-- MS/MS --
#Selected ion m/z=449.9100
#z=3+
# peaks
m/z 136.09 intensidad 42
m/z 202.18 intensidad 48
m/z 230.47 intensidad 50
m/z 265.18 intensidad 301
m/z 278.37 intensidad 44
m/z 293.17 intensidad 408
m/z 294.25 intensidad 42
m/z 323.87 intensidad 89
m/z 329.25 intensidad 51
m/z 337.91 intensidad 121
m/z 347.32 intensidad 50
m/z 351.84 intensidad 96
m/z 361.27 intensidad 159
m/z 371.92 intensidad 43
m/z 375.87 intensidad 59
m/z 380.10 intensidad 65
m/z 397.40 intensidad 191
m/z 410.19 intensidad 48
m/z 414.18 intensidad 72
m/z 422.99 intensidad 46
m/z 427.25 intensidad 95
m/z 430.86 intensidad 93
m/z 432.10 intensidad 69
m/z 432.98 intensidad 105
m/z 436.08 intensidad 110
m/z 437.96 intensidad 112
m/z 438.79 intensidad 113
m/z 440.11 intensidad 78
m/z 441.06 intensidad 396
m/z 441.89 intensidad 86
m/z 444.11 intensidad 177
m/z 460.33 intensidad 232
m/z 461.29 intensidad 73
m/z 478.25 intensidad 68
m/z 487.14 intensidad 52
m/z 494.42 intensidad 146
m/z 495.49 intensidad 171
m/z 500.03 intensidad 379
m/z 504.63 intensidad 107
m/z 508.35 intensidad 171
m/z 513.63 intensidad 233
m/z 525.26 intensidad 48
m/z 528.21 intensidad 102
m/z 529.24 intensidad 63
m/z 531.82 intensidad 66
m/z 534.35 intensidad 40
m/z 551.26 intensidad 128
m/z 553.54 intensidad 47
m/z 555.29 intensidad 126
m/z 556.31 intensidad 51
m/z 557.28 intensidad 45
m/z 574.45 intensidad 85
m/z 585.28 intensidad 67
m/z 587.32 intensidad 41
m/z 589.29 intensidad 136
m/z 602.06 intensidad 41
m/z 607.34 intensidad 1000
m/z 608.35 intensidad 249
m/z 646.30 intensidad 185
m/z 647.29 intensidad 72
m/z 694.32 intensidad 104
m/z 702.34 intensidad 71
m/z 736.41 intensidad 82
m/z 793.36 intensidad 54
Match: KLGAGQFGEVWR
Assignment confidence: very strong, 99%
Calculated monoisotopic mass: 1346.7095 Da; Explained intensity: 27%; Backbone bonds with an ion: 8 of 11; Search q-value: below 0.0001
What each peak is: 361.27 = y2, 460.33 = y3, 589.29 = y4, 646.30 = y5, 323.87 = y5++, 793.36 = y6, 397.40 = y6++, 525.26 = y9++, 427.25 = b5, 555.29 = b6, 278.37 = b6++, 702.34 = b7, 351.84 = b7++, 380.10 = b8++, 494.42 = b10++, 587.32 = b11++, 410.19 = b5-NH3, 444.11 = precursor-H2O+++, 556.31 = b6 M+1, 647.29 = y5 M+1

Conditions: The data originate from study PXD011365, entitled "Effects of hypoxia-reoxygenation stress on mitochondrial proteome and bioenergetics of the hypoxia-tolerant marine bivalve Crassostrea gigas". The sample under study is from Magallana gigas. Recorded for this sample: material: gill mitochondria; extract: phosphoprotein-enriched mitochondrial proteins. Digested with trypsin. MS2 resolution: low (0.5 m/z tolerance).